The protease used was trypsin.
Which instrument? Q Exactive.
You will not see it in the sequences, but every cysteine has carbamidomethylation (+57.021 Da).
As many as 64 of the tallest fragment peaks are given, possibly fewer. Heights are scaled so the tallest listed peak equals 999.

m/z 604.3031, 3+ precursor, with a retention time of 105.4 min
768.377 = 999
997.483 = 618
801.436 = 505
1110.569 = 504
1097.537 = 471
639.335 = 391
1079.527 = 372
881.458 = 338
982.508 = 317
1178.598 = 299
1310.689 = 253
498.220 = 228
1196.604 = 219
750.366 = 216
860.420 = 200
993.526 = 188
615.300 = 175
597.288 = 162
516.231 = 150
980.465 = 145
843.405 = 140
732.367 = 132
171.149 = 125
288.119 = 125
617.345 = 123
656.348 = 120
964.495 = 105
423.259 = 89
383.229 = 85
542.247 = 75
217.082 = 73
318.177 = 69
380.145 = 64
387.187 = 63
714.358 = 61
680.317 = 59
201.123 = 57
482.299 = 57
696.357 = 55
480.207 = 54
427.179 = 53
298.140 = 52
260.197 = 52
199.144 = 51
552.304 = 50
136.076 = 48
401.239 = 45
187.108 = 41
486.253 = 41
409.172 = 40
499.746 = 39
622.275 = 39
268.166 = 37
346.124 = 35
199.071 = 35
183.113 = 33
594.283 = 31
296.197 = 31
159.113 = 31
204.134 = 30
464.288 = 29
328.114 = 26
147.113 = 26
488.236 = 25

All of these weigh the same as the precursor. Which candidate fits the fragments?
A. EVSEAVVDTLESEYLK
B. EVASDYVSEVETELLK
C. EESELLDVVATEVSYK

Answer: A
For the b and y ions, the match counts are 12 for A, 3 for B and 3 for C.

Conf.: 98%
Annotation: {"imm. Y": 136.076, "y_1": 147.113, "internal-VS-CO": 159.113, "internal-VS": 187.108, "internal-SE-H2O": 199.071, "a_2": 201.123, "internal-SE": 217.082, "y_2": 260.197, "internal-SEA": 288.119, "b_3-H2O": 298.140, "internal-ESE-H2O": 328.114, "internal-ESE": 346.124, "internal-SEY": 380.145, "internal-VSEA": 387.187, "y_3": 423.259, "b_4-H2O": 427.179, "a_5": 488.236, "b_5-H2O": 498.220, "b_5": 516.231, "y_4": 552.304, "b_6-H2O": 597.288, "b_6": 615.300, "y_5": 639.335, "b_7-H2O": 696.357, "y_6-H2O": 750.366, "y_6": 768.377, "y_7": 881.458, "y_8-H2O": 964.495, "y_8": 982.508, "y_9-H2O": 1079.527, "y_9": 1097.537, "y_10-H2O": 1178.598, "y_10": 1196.604}
Probably co-isolated: VVSVLTVLHQDWLNGK, 3+, precursor 603.34. Ions: b_2 199.144, y_2 204.134, y_3 318.177, y_5 617.345, y_6 732.367, y_7 860.420, y_8 997.483, y_9 1110.569, y_11 1310.689